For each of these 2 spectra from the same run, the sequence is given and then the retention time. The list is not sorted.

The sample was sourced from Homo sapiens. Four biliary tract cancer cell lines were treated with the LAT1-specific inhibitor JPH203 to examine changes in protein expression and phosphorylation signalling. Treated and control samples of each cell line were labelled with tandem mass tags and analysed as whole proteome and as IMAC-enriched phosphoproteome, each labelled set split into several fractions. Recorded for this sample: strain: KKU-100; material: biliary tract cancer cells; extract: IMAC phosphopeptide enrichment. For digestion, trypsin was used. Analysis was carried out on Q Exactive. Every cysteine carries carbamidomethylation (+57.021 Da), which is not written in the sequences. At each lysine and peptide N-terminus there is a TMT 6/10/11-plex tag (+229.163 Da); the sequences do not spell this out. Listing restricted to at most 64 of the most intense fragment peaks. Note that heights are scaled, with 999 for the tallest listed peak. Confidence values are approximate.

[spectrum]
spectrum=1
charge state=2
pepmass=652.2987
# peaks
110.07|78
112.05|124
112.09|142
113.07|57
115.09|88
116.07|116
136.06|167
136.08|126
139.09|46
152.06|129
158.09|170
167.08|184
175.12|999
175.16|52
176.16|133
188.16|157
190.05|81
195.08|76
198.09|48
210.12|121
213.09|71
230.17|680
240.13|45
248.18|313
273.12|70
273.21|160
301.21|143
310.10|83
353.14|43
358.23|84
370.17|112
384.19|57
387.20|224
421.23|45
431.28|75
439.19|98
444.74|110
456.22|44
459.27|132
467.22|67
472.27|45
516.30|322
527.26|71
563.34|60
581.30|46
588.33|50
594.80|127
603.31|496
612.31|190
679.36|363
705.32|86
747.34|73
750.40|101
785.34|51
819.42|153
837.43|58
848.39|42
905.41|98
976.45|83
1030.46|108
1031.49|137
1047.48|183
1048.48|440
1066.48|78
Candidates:
1. AGTGYAS[+79.9663]PDR (secure)
Assigned peaks: 112.09 imm. R-NH3, 136.08 imm. Y, 158.09 y1-NH3, 175.12 y1, 213.09 PD internal, 230.17 tag ion, 273.12 y2-NH3, 273.21 a1, 301.21 b1, 358.23 b2, 370.17 y3-NH3, 387.20 y3, 431.28 a3, 456.22 y4-H3PO4, 459.27 b3, 516.30 b4, 527.26 y5-H3PO4, 603.31 prec-H3PO4^2+, 679.36 b5, 747.34 y7-H3PO4, 750.40 b6, 819.42 b7-H3PO4, 848.39 y8-H3PO4, 905.41 y9-H3PO4, 1031.49 b9-H3PO4
Recorded at 36.4 min

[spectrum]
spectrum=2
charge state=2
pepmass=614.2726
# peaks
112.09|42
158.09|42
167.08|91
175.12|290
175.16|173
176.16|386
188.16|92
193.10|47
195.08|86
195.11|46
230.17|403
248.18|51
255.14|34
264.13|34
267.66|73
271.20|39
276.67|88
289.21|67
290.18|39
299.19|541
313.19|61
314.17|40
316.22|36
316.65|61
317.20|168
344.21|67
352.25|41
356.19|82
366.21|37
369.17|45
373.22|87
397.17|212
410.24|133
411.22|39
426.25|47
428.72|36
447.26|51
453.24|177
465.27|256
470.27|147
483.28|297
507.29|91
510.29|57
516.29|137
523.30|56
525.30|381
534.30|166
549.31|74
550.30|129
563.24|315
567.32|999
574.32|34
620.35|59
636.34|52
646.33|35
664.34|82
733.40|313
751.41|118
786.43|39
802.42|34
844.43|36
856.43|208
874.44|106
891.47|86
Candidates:
1. S[+79.9663]PS[+79.9663]PPPTR (secure)
Assigned peaks: 112.09 imm. R-NH3, 158.09 y1-NH3, 175.12 y1, 230.17 tag ion, 356.19 y3-NH3, 369.17 a1, 373.22 y3, 397.17 b1, 453.24 y4-NH3, 470.27 y4, 549.31 y5-H2O, 550.30 y5-NH3, 563.24 b3-H3PO4, 567.32 y5, 636.34 y6-H3PO4, 733.40 y7-H3PO4
Recorded at 33.0 min